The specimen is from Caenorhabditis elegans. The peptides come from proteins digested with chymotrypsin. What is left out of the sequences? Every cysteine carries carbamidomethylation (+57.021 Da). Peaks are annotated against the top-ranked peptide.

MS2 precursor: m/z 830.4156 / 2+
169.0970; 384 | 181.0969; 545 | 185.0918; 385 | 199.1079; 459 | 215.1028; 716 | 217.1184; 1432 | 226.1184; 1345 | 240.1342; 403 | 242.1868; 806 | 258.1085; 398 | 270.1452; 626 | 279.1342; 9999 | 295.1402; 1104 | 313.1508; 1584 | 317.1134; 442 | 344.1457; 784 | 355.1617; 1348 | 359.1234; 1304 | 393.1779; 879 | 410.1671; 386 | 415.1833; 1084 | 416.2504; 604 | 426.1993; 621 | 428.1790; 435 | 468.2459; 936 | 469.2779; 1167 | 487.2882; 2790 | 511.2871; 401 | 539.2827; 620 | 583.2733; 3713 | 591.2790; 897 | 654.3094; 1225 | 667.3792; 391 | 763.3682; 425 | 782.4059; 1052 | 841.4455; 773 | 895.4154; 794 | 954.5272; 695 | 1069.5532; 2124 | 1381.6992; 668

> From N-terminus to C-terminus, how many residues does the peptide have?
Residue count: 15.

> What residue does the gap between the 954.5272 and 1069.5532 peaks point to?
Gap: 115.0260 | Match: aspartate (D) | Residue mass: 115.0269

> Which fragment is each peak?
279.13 (y2), 393.18 (y3), 591.28 (y5), 416.25 (b4), 487.29 (b5), 841.45 (b8), 954.53 (b9), 1069.55 (b10), 1381.70 (b13), 270.15 (b3-H2O), 469.28 (b5-H2O), 169.10 (int AP), 181.10 (int PT-H2O), 199.11 (int PT), 226.12 (int PQ), 242.19 (int IK), 258.11 (int QE), 295.14 (int PTN-H2O), 313.15 (int PTN), 355.16 (int PQE), 426.20 (int APQE), 428.18 (int DPTN), 468.25 (int PQEL), 583.27 (int PQELD)

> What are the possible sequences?
SSIKAPQELDPTNPY [secure]

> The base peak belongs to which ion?
The peak at m/z 279.1342 is y2: the last 2 residues (PY), charge 1+.

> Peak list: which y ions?
y2, y3 and y5.

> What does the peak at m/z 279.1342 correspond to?
m/z 279.1342 is assigned as y2, that is, the last 2 residues (PY), charge 1+.

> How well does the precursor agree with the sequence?
+0.9 ppm, based on a calculated m/z of 830.4149.